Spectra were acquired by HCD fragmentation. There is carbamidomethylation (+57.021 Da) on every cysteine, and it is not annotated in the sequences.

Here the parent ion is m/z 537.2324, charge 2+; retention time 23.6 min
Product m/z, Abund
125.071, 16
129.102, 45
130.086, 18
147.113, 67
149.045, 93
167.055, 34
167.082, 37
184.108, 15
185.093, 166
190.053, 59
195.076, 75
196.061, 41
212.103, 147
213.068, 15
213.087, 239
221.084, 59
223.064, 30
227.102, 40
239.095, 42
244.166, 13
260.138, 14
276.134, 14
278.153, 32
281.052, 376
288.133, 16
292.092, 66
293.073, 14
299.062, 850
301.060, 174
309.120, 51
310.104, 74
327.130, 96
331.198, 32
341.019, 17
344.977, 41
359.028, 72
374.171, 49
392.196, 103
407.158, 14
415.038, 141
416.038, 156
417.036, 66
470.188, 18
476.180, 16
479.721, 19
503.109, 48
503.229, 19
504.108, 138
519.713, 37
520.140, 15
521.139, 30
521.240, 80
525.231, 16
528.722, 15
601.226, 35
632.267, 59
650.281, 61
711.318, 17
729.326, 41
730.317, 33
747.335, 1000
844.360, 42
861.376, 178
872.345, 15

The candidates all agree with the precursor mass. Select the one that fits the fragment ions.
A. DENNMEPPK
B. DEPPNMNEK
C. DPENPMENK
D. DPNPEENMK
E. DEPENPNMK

Choice D, DPNPEENMK.

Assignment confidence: almost certain
What each peak is:
747.335: y6
213.087: b2
861.376: y7
185.093: a2
212.103: int PN
392.196: y3
327.130: b3
521.240: y4
195.076: b2-H2O
310.104: b3-NH3
147.113: y1
650.281: y5
632.267: y5-H2O
309.120: b3-H2O
374.171: y6 2+
129.102: y1-H2O
729.326: y6-H2O
227.102: int PE
601.226: int PEENM
278.153: y2
479.721: y8 2+
503.229: y4-H2O
130.086: y1-NH3
470.188: int NPEE
528.722: precursor-NH3 2+
184.108: int PN-CO
407.158: b4-NH3